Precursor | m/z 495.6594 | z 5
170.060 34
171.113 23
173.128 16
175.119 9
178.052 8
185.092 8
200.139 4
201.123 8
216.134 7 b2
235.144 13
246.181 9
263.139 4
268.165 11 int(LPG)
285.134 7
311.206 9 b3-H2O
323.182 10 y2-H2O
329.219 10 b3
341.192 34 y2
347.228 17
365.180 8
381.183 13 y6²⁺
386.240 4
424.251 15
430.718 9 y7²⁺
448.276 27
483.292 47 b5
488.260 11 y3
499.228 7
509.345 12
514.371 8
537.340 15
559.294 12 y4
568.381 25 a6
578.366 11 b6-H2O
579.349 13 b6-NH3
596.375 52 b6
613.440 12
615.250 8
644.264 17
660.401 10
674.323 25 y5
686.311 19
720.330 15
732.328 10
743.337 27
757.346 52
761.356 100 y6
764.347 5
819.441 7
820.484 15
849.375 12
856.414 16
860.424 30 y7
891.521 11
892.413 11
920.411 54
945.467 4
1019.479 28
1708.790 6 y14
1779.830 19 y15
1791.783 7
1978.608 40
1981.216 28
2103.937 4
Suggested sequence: SKLPGIVAEGRDDLYVSDAFH[Carbamidomethyl]K [moderate, 70%]; other [very weak, 30%]

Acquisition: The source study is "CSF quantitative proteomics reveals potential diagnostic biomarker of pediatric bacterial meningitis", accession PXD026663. The origin of the sample is Homo sapiens. Conditions of this sample: material: cerebrospinal fluid. Protease used: trypsin. Note that the instrument was Q Exactive. Charge deconvolution was applied to those fragments whose charge was readable.